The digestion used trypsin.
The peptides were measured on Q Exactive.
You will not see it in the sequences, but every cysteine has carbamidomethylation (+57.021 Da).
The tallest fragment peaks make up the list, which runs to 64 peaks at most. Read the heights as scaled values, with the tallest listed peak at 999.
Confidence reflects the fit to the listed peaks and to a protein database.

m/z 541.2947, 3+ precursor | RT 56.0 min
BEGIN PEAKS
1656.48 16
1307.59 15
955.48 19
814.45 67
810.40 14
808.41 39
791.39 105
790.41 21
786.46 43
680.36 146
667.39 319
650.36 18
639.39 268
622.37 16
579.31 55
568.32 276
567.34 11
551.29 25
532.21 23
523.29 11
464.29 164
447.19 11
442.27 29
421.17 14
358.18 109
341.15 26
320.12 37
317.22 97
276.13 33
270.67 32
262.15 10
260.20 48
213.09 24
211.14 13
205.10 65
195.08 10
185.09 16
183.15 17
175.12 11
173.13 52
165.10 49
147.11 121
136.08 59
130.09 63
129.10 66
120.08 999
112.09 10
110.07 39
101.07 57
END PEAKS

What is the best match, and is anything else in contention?
NSRPLVFQTDFGLK, probability 0.99

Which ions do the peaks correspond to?
147.11 -> y1; 260.20 -> y2; 317.22 -> y3; 464.29 -> y4; 579.31 -> y5; 680.36 -> y6; 808.41 -> y7; 955.48 -> y8; 358.18 -> b3; 568.32 -> b5; 667.39 -> b6; 814.45 -> b7; 129.10 -> y1-18; 130.09 -> y1-17; 790.41 -> y7-18; 791.39 -> y7-17; 341.15 -> b3-17; 551.29 -> b5-17; 650.36 -> b6-17; 639.39 -> a6; 786.46 -> a7; 183.15 -> int PL-28; 205.10 -> int FG; 211.14 -> int PL; 276.13 -> int FQ; 320.12 -> int DFG; 421.17 -> int TDFG; 101.07 -> imm(Q); 112.09 -> imm(R-17); 120.08 -> imm(F)

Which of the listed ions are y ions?
y1, y2, y3, y4, y5, y6, y7 and y8.

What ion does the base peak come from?
What appears at m/z 120.08 is imm(F), namely the immonium ion of phenylalanine.

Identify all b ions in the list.
b3, b5, b6 and b7.

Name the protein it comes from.
DNA-directed RNA polymerase subunit delta (HMPREF9195_01507, A0AA87NLR2, Treponema medium), residues 30 to 43.